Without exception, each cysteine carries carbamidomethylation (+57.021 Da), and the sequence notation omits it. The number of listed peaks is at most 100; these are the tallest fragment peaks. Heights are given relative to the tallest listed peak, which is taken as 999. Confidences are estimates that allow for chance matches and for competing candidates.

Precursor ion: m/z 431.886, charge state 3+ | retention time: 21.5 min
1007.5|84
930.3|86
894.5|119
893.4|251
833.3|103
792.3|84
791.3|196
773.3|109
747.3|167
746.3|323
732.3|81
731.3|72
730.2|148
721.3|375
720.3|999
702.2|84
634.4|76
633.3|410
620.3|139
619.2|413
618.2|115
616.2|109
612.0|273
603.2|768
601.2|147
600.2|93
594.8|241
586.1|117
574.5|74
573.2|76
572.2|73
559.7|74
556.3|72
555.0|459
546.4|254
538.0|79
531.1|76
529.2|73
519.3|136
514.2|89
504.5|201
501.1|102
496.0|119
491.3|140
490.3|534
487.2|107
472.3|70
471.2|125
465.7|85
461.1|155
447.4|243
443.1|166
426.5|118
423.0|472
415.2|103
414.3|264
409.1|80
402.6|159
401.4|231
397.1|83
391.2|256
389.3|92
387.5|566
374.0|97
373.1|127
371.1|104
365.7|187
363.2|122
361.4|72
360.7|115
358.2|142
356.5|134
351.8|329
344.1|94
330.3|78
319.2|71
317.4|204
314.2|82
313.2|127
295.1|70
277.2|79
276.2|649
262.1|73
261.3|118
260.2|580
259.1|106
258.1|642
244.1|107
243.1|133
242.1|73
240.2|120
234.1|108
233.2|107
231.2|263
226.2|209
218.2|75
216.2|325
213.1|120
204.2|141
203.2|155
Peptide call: ANTNFLNKDEK
Confidence: near certain
Elemental formula: C55H88N16O20 | Monoisotopic mass: 1292.6361 Da | Intensity explained: 24% | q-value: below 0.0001 | Protein: Adenosine 5'-phosphosulfate reductase 1 (cysH, P94498) | Species: Bacillus subtilis
Ion assignments:
y2	276.2
y3	391.2
y4	519.3
y4^2	260.2
y5	633.3
y5^2	317.4
y6	746.3
y7	893.4
y7^2	447.4
y8	1007.5
y8^2	504.5
y9^2	555.0
y10^2	612.0
b10^2	574.5
y5 iso1	634.4
y6 iso1	747.3
y7 iso1	894.5

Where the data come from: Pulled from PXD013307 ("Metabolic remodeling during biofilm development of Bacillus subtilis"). Species: Bacillus subtilis subsp. subtilis NCIB 3610 = ATCC 6051 = DSM 10. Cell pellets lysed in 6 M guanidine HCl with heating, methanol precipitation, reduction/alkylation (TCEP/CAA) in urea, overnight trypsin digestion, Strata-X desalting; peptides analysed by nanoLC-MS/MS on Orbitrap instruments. Sample details: strain: NCIB 3610; material: pellicle biofilm cells; time: 32 h. Cleavage enzyme: trypsin. Fragmentation by HCD. The fragment scans are low resolution (about ±0.5 m/z).